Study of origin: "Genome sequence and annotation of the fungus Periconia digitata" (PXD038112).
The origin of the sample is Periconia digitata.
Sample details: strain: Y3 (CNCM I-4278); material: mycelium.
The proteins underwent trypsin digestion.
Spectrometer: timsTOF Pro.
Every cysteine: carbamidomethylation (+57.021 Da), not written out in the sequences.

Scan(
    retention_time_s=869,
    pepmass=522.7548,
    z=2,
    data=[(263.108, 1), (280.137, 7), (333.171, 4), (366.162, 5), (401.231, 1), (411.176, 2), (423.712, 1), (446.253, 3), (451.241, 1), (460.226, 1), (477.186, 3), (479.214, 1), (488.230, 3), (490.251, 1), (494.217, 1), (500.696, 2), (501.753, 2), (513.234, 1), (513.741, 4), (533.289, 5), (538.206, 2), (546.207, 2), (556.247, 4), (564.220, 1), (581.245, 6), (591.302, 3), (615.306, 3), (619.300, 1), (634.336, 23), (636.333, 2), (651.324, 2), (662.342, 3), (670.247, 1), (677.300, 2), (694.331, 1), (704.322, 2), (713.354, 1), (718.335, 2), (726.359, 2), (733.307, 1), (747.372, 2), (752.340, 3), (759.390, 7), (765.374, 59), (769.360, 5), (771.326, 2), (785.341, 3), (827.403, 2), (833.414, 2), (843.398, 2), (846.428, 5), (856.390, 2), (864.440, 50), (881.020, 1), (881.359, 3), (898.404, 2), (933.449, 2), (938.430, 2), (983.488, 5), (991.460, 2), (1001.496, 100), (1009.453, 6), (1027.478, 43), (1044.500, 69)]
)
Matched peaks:
- y3+ +GEK, 333.171
- y4+ +I, 446.253
- y5+ +S, 533.289
- y6+ +T, 634.336
- y7+ +M, 765.374
- y8+ +V, 864.440
- b2+ +(carb)-HV, 280.137
- b3+ +M, 411.176
- b7+, 769.360
- b8+ +E, 898.404
- y7-H2O+, 747.372
- y8-H2O+, 846.428
- y8-H2O++, 423.712
- b4-H2O+, 494.217
- b5-H2O+, 581.245
- b6-H2O+, 694.331
- prec+, 1044.500
Candidate: (carb)-HVMTSIGEK
How sure: 85%
Modifications: carbamylation on the N-terminus; Formula: C43H73N13O15S; Theoretical neutral mass: 1043.5070 Da; Error: -11.4 ppm; Bond coverage: 8 of 8; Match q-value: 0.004; Protein match: Calmodulin (PDIGIT_LOCUS7577, A0A9W4UE35); Residues: 106-114; Protein's organism: Periconia digitata; Precursor neutral mass: 1043.495 Da